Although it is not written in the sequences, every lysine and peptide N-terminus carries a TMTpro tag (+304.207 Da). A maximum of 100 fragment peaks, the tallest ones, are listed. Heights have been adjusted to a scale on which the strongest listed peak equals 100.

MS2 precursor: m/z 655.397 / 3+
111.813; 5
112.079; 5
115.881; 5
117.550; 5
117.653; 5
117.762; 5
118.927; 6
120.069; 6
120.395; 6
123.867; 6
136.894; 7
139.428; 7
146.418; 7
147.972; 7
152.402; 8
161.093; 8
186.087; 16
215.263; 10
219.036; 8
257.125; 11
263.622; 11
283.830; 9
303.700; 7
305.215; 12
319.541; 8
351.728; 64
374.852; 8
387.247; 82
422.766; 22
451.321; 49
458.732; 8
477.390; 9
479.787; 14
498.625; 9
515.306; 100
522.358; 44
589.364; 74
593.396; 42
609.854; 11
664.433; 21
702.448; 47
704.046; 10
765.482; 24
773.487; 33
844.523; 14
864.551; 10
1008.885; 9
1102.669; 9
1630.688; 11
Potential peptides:
- GLNLAANAAVTAAAK | 0.99
Modifications: only the fixed ones
Chemical formula: C74[13C]14H152N20[15N]4O25
Monoisotopic mass: 1963.1712 Da
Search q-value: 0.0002
Taxon: Mus musculus
Precursor neutral mass: 1963.169 Da
Residues whose order the peaks leave open: G1-N3, N7-A9
Assigned peaks: 451.321 y1, 522.358 y2, 593.396 y3, 664.433 y4, 765.482 y5, 864.551 y6, 589.364 b3, 702.448 b4, 773.487 b5, 844.523 b6, 186.087 internal AN, 257.125 internal AAN, 305.215 cleaved tag

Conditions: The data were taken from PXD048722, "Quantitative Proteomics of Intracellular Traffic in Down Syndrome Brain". Species sampled: Mus musculus. Sample conditions: strain: Ts65Dn x B6C3F1 offspring; material: cerebral cortex synaptic fraction; extract: Triton-insoluble synaptic fraction. The peptides result from digestion with trypsin. The measurements were made on Orbitrap Fusion.